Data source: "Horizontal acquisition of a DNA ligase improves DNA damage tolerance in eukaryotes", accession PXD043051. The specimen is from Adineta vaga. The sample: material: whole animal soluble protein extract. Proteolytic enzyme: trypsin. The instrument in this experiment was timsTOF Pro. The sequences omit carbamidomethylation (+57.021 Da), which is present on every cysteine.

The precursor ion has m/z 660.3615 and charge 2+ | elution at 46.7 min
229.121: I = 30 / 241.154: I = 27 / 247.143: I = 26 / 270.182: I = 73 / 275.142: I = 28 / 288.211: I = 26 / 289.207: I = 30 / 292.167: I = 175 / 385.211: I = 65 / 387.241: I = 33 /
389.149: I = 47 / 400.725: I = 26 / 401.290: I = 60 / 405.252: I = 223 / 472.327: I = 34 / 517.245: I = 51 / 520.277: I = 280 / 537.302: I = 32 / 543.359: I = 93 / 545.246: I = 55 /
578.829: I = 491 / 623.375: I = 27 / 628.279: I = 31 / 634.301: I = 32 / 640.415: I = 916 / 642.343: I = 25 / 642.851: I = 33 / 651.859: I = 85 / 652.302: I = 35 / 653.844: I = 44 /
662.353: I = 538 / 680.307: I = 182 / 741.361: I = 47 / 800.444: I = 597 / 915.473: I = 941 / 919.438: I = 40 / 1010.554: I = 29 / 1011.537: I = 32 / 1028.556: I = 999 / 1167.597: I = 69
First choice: YKLDCPAALLR
How sure: 0.65
Also possible: YKLDCPAAILR 0.30
Precursor neutral mass: 1318.708 Da
Annotated peaks (first sequence): 1028.556 y9 | 915.473 y8 | 640.415 y6 | 800.444 y7 | 578.829 y10++ | 520.277 b4 | 405.252 b3 | 680.307 b5 | 292.167 b2 | 543.359 y5 | 401.290 y3 | 517.245 internal KLDC | 389.149 internal LDC | 919.438 b8 | 472.327 y4 | 387.241 b3-H2O | 1011.537 y9-NH3 | 229.121 internal LD | 1010.554 y9-H2O | 275.142 b2-NH3 | 400.725 y7++